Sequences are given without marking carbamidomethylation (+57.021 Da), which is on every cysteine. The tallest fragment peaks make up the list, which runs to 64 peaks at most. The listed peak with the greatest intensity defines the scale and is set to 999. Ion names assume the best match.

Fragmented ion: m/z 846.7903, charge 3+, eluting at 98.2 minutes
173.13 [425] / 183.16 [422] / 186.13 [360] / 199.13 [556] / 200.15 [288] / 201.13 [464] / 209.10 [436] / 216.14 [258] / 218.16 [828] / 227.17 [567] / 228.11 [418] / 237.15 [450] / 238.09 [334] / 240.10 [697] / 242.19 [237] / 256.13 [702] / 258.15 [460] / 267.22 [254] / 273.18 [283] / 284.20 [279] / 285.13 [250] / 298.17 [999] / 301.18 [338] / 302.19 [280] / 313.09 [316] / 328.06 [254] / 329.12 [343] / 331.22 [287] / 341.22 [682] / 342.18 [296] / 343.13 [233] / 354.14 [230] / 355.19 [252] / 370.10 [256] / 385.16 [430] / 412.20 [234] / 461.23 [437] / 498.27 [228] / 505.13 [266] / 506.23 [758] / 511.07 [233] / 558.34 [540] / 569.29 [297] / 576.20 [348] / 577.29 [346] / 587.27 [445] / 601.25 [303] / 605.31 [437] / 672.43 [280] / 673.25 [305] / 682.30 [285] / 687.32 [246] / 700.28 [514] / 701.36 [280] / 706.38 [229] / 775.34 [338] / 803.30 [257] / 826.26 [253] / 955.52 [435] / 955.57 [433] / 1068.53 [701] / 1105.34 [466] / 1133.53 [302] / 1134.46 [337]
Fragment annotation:
  218.16 y2+
  331.22 y3+
  558.34 y6+
  673.25 y7+
  1133.53 y11+
  201.13 b2+
  258.15 b3+
  329.12 b4+
  601.25 b7+
  955.52 b11+
  1068.53 b12+
  183.16 b2-H2O+
  240.10 b3-H2O+
  682.30 b8-H2O+
  173.13 a2+
  672.43 a8+
  301.18 b7++ or a4+
Proposed peptides:
  LSGASGKVPSAIHVTPEAYDGGLLAK (90%)
Mods: none | Calculated monoisotopic mass: 2537.3490 Da | Error: +0.0 ppm | Cleavages seen: 11 of 25 | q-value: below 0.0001 | Source protein: Phosphogluconate dehydratase (edd, P0ADF7) | Taxon: Escherichia coli | Observed mass: 2537.349 Da

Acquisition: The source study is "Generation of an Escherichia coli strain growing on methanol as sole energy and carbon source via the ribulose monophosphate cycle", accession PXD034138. Source species: Escherichia coli. The study compares the proteome of an ancestral methanol-dependent Escherichia coli strain (BW25113 ΔfrmA ΔtpiA expressing mdh, hps and phi) grown on methanol plus pyruvate with that of an evolved synthetic methylotroph grown on methanol alone. Five biological replicate cultures per strain were harvested at mid-exponential phase and analysed by label-free proteomics. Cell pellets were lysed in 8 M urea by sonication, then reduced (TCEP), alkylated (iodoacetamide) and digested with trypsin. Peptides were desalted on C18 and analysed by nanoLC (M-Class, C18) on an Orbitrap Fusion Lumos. Recorded for this sample: material: cells. The digestion used trypsin. Which instrument? Orbitrap Fusion Lumos. Fragment m/z values are accurate only to about 0.5.